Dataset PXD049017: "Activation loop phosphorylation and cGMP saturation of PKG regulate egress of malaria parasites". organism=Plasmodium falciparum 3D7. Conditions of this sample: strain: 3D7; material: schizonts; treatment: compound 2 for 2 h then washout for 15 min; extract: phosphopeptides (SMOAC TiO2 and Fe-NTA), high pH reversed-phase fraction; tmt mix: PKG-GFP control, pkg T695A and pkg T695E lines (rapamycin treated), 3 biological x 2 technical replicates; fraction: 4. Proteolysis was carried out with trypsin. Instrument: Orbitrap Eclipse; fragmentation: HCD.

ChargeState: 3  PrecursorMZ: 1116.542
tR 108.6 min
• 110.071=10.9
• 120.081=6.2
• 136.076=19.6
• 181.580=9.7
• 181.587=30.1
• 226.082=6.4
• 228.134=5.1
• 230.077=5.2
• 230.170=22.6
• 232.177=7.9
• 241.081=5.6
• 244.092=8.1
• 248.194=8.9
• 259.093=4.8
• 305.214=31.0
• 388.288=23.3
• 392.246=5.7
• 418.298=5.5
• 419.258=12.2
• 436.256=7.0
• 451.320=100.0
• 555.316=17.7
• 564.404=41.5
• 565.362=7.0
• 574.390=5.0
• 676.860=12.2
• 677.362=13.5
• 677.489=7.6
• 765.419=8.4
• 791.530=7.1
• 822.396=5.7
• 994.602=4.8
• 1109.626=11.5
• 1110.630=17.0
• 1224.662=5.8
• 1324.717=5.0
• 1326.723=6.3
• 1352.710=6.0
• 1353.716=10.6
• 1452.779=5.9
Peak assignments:
451.32 y1 +K(tmtpro)
564.40 y2 +I
677.49 y3 +I
791.53 y4 +N
994.60 b6
1109.63 b7 +D
555.32 b7^2
1352.71 b9 +NE
676.86 b9^2
765.42 b4-NH3
1324.72 a9
226.08 int(NE-H2O)
228.13 int(NI)
230.08 int(DN)
241.08 int(EE-H2O)
244.09 int(NE)
259.09 int(EE)
136.08 imm. Y
305.21 tag ion
677.36 b9^2 iso1
Putative IDs:
1. (tmtpro)-RSYALVDNEVGNS(ph)NIS(ph)DEENIIK(tmtpro): good
Molecular formula: C124[13C]14H227N33[15N]4O54P2; Protein's organism: Plasmodium falciparum; Residues whose order the peaks leave open: R1-V6, N8-E9, V10-E19